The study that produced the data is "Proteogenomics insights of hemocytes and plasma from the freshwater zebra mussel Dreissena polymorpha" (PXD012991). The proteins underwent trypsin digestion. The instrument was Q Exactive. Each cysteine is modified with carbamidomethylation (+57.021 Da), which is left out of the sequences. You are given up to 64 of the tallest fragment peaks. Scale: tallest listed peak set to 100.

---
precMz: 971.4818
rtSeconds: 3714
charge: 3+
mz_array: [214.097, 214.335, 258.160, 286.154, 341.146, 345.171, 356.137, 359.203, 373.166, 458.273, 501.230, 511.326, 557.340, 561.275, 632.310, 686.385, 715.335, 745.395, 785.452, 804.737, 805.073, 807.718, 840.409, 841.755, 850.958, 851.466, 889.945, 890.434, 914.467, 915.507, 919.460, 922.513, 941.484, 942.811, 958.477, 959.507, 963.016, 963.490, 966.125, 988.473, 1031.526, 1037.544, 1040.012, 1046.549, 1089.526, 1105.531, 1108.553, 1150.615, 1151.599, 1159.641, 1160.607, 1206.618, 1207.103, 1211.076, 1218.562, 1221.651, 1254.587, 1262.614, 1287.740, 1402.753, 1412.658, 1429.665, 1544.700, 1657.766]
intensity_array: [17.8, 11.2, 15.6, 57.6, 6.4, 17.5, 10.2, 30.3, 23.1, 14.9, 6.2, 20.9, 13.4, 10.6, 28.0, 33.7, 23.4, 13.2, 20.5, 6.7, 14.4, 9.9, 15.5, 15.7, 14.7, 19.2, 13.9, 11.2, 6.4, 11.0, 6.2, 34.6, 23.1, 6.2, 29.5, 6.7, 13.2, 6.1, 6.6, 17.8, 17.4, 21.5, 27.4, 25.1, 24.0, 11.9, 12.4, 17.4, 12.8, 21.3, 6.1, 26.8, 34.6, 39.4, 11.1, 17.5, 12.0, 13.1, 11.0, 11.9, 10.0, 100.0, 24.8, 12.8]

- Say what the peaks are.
  y3 = 359.203, y4 = 458.273, y5 = 557.340, y6 = 686.385, y7 = 785.452, y8 = 922.513, y9 = 1037.544, y10 = 1150.615, y11 = 1221.651, y15^2+ = 889.945, y19^2+ = 1040.012, y20^2+ = 1108.553, y22^2+ = 1206.618, y22^3+ = 804.737, b2 = 373.166, b3 = 501.230, b11 = 1262.614, b19-NH3^2+ = 1105.531, a2 = 345.171, y22^3+ isotope = 805.073

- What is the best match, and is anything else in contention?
  WWQPVHGGEGKDQWALDHVEVVPSR (99%)
Another precursor seems to contribute: VWLDPNETNEIANANSR [z=2] - b2 = 286.154, y5 = 561.275, y6 = 632.310, y7 = 745.395, y10 = 1089.526, y13 = 1429.665, y14 = 1544.700